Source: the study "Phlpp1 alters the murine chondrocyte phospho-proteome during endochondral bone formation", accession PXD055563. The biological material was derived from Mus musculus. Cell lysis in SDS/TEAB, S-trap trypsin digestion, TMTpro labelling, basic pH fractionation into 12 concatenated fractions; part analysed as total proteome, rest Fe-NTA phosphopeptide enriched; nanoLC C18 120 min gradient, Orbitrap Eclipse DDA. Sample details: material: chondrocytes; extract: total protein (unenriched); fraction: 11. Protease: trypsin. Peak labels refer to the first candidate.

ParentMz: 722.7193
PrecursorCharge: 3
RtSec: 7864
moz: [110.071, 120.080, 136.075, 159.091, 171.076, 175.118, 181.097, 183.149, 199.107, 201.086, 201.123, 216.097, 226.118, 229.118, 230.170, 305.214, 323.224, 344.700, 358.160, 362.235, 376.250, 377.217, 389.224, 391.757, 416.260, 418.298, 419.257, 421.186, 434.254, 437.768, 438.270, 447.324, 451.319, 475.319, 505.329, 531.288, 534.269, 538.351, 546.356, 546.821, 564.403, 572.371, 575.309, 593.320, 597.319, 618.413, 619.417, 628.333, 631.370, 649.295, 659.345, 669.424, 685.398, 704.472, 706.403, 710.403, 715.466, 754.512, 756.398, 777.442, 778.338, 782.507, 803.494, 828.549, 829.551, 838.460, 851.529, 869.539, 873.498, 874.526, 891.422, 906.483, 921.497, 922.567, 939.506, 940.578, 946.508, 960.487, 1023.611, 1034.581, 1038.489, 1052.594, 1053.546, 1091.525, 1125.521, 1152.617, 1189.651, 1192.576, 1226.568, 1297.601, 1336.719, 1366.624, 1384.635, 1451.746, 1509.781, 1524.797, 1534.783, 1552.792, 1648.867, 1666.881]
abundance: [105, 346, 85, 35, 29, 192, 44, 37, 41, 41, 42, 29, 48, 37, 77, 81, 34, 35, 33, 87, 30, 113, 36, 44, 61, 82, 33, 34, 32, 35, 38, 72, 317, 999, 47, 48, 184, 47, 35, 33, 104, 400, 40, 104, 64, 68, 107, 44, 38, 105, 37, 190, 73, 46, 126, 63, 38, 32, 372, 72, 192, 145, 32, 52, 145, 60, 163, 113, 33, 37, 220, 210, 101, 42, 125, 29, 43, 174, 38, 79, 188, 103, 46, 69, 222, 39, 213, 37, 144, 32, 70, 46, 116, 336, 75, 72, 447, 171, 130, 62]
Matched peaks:
  175.12 y1
  421.19 y3
  534.27 y4
  649.30 y5
  778.34 y6
  891.42 y7
  1038.49 y8
  1125.52 y9
  1226.57 y10
  1297.60 y11
  1384.64 y12
  362.24 b1
  475.32 b2
  572.37 b3
  669.42 b4
  782.51 b5
  869.54 b6
  940.58 b7
  1366.62 y12-H2O
  851.53 b6-H2O
  922.57 b7-H2O
  1023.61 b8-H2O
  447.32 a2
  754.51 a5
  201.12 internal LS
  229.12 internal DL
  358.16 internal LED
  120.08 imm. F
  305.21 tag ion
Proposed sequence: (+304.21)-GLPPLSATSFLEDLMDR [confident]
PTMs: a TMTpro tag on the N-terminus; Formula: C90[13C]7H157N21[15N]2O30S; Calculated monoisotopic mass: 2165.1363 Da; Error: -0.1 ppm; Share of listed intensity explained: 43%; Cleavages seen: 15 of 16; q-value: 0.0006; Source protein: Metal cation symporter ZIP14 (Slc39a14, Q75N73); Protein positions: 32-48; Specificity: one end was not made by the enzyme